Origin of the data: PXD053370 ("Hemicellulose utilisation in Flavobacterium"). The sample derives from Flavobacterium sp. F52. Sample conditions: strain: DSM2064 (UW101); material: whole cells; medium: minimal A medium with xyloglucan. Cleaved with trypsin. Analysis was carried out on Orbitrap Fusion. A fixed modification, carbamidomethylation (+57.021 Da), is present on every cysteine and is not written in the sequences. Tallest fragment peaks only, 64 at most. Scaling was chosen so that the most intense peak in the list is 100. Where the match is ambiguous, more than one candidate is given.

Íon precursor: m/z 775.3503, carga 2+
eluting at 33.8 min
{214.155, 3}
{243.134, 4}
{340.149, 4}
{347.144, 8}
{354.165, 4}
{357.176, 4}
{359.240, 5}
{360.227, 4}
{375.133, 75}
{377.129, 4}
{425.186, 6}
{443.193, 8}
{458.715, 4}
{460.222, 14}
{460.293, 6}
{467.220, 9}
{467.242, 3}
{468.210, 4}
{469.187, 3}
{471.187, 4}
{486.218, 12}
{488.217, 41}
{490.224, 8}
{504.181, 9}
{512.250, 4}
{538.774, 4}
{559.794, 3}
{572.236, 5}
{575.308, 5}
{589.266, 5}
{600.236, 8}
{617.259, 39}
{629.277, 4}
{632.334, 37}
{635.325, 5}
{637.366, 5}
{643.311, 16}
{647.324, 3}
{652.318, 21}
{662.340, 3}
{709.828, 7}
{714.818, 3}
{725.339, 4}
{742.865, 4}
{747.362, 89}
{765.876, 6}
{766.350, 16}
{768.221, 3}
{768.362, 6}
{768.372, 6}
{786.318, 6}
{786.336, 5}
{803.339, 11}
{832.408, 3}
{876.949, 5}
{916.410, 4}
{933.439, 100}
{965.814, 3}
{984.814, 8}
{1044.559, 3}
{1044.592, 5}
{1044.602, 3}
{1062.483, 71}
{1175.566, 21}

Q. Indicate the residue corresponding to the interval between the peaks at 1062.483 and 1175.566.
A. The gap amounts to 113.083; the matching residue is leucine or isoleucine (L/I) at residue mass 113.084.

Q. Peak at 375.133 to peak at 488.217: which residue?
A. A difference of 113.084 is observed; it matches leucine or isoleucine (L/I), residue mass 113.084.

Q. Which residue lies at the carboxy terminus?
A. R = arginine.

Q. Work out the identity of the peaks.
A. 243.13 = int(IE) | 357.18 = int(DQI) | 359.24 = y3 | 375.13 = b3 | 458.72 = y8-NH3++ | 460.22 = a4 | 467.22 = y8++ | 471.19 = b4-NH3 | 486.22 = int(DQIE) | 488.22 = b4 | 575.31 = y5 | 589.27 = a5 | 600.24 = b5-NH3 | 617.26 = b5 | 632.33 = y6 | 643.31 = y11-H2O++ | 652.32 = y11++ | 709.83 = y12++ | 747.36 = y7 | 766.35 = precursor-H2O++ | 786.32 = b6-NH3 | 803.34 = b6 | 916.41 = y8-NH3 | 933.44 = y8 | 1062.48 = y9 | 1175.57 = y10

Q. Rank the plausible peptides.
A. MDQIEWDGDTALR
Posterior probability: 99%